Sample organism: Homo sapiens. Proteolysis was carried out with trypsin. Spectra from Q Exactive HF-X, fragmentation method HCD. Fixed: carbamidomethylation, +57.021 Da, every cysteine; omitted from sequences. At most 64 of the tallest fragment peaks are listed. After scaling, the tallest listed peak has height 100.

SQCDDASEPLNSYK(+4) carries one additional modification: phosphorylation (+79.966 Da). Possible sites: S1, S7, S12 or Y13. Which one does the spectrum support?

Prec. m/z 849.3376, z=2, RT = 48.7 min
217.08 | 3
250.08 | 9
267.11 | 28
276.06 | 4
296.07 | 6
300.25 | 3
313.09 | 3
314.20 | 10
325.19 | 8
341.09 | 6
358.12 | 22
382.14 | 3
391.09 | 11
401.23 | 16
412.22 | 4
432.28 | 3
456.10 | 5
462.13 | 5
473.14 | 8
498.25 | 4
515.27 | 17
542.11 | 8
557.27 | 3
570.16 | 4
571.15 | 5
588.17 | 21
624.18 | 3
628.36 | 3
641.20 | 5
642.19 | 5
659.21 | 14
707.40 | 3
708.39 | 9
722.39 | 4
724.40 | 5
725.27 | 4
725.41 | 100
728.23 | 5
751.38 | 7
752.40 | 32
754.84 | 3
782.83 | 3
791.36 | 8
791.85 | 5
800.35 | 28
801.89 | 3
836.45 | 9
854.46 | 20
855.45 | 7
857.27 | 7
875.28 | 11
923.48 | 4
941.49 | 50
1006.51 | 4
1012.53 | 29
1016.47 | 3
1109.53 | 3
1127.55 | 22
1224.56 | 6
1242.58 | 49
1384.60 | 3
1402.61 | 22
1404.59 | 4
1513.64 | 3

Compatible with y8 at 941.49, y9 at 1012.53 and y11 at 1242.58: S1. Not compatible: S7. Judged by y6 at 725.41, y8 at 941.49 and y11 at 1242.58, the fit is to S1 and not to S12. Supporting ion data: y6 at 725.41, y8 at 941.49 and y11 at 1242.58. Fit: S1, not Y13. The modification sits at S1, so the peptide is S(ph)QCDDASEPLNSYK(+4).

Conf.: 0.99
Fragment annotation:
314.20  y2
401.23  y3
515.27  y4
628.36  y5
725.41  y6
854.46  y7
941.49  y8
1012.53  y9
1127.55  y10
1242.58  y11
1402.61  y12
296.07  b2
456.10  b3
498.25  y4-NH3
707.40  y6-H2O
708.39  y6-NH3
836.45  y7-H2O
923.48  y8-H2O
1224.56  y11-H2O
1384.60  y12-H2O
1513.64  y13-NH3
358.12  b3-H3PO4
473.14  b4-H3PO4
588.17  b5-H3PO4
659.21  b6-H3PO4
875.28  b8-H3PO4
800.35  parent-H3PO4^2+
217.08  internal SE
276.06  internal CD
325.19  internal PLN
391.09  internal CDD
412.22  internal PLNS
462.13  internal CDDA